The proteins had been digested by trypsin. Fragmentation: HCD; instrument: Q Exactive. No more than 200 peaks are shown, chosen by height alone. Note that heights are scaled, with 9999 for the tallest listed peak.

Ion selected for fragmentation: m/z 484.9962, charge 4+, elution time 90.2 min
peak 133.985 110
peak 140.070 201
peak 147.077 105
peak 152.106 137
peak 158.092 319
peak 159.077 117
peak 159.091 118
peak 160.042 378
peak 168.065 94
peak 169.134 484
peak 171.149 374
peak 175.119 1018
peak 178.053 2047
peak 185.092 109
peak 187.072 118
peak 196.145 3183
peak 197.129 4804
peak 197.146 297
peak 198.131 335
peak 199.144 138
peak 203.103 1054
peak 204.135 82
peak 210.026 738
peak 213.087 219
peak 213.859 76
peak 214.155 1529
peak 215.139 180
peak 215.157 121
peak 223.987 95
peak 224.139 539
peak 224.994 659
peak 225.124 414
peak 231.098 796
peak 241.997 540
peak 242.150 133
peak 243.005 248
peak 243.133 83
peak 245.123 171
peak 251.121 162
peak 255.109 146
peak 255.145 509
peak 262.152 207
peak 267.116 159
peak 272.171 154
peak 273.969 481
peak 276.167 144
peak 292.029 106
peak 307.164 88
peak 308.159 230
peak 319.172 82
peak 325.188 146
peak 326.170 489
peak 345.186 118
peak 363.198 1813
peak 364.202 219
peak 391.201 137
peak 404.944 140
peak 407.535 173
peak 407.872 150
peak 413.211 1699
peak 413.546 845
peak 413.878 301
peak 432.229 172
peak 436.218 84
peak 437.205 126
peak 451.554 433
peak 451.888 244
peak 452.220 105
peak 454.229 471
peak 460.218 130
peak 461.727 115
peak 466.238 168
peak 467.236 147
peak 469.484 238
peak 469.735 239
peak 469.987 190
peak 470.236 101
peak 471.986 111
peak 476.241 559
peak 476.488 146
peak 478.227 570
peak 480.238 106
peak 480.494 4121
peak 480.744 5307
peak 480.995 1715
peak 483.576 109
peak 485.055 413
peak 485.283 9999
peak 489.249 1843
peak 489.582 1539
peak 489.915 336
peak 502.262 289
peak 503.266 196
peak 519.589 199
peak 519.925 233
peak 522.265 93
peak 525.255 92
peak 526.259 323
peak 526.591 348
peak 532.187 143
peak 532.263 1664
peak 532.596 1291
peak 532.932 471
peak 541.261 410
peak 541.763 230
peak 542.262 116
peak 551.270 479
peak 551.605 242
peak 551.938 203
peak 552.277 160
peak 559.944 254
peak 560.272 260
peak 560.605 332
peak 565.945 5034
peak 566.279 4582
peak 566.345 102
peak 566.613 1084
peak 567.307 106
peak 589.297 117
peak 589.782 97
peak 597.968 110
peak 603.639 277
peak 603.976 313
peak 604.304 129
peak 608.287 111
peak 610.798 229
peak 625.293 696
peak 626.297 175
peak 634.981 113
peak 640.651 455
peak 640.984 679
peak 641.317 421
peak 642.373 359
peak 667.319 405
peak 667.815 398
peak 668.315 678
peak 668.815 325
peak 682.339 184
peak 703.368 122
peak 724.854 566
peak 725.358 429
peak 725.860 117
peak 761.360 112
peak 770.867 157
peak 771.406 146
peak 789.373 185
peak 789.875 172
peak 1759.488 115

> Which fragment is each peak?
y1-NH3 158.09
imm W 159.09
y1 175.12
internal IT-H2O 197.13
internal IT-H2O isotope 198.13
internal TE-CO 203.10
internal TE-H2O 213.09
a2 214.16
internal IT 215.14
a2 isotope 215.16
b2-H2O 224.14
b2-NH3 225.12
internal TE 231.10
b2 242.15
internal EI 243.13
y2-NH3 245.12
y2 262.15
b3-H2O 325.19
b3-NH3 326.17
y3-H2O 345.19
y3 363.20
y3 isotope 364.20
y6++ 391.20
y9+++ 413.21
y9+++ isotope 413.55
y9+++ 2nd isotope 413.88
y10+++ 451.55
y10+++ isotope 451.89
y10+++ 2nd isotope 452.22
b4-H2O 454.23
y4-H2O 460.22
y4 478.23
parent-H2O++++ 480.49
parent-NH3++++ 480.74
parent-NH3++++ isotope 481.00
y11+++ 489.25
y11+++ isotope 489.58
y11+++ 2nd isotope 489.92
y12+++ 532.26
y12+++ isotope 532.60
y12+++ 2nd isotope 532.93
y8++ 541.26
y8++ isotope 541.76
y8++ 2nd isotope 542.26
y13+++ 565.95
y13+++ isotope 566.28
y13+++ 2nd isotope 566.61
y14+++ 603.64
y14+++ isotope 603.98
internal WNRF 604.30
y9-NH3++ 610.80
y5 625.29
y5 isotope 626.30
y10-NH3++ 668.32
y10-NH3++ isotope 668.82
b6-H2O 682.34
y11-NH3++ 724.85
y11-NH3++ isotope 725.36
y11-NH3++ 2nd isotope 725.86
y12-NH3++ 789.37
y12-NH3++ isotope 789.88

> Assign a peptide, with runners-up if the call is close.
QITEIDRWNRFDTSR (prob. 0.99)

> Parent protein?
Uncharacterized protein (LtaPh_2719700, A0A640KKQ5, Leishmania tarentolae), residues 1072 to 1086.

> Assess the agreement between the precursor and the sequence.
The error is +0.3 ppm relative to the theoretical m/z of 484.9961.

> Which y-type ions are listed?
y1, y2, y3, y4, y5, y6, y8, y9, y10, y11, y12, y13 and y14.